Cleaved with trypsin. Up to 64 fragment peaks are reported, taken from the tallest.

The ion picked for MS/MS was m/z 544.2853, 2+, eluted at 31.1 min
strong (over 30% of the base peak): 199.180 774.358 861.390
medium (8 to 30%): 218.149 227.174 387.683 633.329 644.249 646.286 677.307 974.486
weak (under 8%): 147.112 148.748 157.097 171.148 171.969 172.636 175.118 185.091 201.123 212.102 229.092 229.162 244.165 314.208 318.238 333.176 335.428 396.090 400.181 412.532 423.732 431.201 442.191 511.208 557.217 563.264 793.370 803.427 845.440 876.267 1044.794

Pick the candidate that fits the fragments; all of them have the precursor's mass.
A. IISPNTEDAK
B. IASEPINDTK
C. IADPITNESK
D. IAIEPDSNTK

A - IISPNTEDAK.

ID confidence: high, 99%
Annotated peaks:
y1: 147.112
internal-SP-CO: 157.097
internal-SP: 185.091
a2: 199.180
y2-NH3: 201.123
internal-PN: 212.102
y2: 218.149
b2: 227.174
b3: 314.208
y3: 333.176
y7++: 387.683
internal-SPNT: 400.181
y8++: 431.201
internal-PNTE: 442.191
internal-PNTED: 557.217
y5: 563.264
y6: 677.307
y7: 774.358
y8: 861.390
y9: 974.486